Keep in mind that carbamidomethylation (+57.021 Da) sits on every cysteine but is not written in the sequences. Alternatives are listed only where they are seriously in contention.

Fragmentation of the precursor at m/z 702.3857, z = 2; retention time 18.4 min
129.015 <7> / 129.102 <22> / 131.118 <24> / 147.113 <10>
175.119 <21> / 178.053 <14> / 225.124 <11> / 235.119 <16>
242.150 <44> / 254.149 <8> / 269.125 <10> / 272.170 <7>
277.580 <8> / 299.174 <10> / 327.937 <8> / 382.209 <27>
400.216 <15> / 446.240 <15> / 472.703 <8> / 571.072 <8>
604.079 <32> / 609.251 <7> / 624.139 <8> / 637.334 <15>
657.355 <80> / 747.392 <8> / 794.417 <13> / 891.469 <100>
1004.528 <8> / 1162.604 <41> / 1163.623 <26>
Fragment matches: {"147.11": "y1", "657.36": "y6", "794.42": "y7", "891.47": "y8", "446.24": "y8++", "242.15": "b2", "299.17": "b3", "400.22": "b4", "129.10": "y1-H2O", "637.33": "y12-NH3++", "225.12": "b2-NH3", "382.21": "b4-H2O", "235.12": "internal PH"}
Proposed sequence: IQGTIPHPVQGEK (confidence 99%)
Calculated mass: 1402.7569 Da | Precursor error: -0.0 ppm | Bonds covered: 7 of 12

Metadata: Experimental condition: material: tomb wall material. Proteolysis: trypsin. Mass spectrometer used: Orbitrap Exploris 480.